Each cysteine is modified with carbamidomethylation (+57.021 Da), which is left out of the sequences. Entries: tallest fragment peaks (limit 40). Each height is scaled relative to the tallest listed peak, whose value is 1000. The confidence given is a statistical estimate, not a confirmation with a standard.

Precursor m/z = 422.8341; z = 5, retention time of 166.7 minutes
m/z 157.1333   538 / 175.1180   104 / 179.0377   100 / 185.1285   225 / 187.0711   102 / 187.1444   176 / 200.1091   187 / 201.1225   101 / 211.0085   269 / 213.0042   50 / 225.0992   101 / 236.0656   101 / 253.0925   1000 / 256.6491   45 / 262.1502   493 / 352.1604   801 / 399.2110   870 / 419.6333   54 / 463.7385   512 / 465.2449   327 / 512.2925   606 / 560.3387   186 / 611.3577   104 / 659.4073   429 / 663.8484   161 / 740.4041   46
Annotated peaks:
175.12 y1 +R
262.15 y2 +S
399.21 y3 +H
200.11 y3++
512.29 y4 +L
256.65 y4++
611.36 y5 +V
740.40 y6 +E
463.74 y8++ +GE
253.09 b2 +DH
352.16 b3 +V
465.24 b4 +L
225.10 a2
187.07 internal-GE
Peptide matches:
- DHVLLKLDHLGEEVLHSR (99%)
Mods: none; Precursor error: +0.5 ppm; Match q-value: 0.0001; Observed mass: 2109.134 Da; Stretches of unproven order: D1-H2, L5-L10, G11-E12

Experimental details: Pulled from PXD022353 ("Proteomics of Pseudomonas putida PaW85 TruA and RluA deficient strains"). The sample originates from Pseudomonas putida KT2440. Proteins were digested with trypsin. Spectrometer: LTQ Orbitrap XL.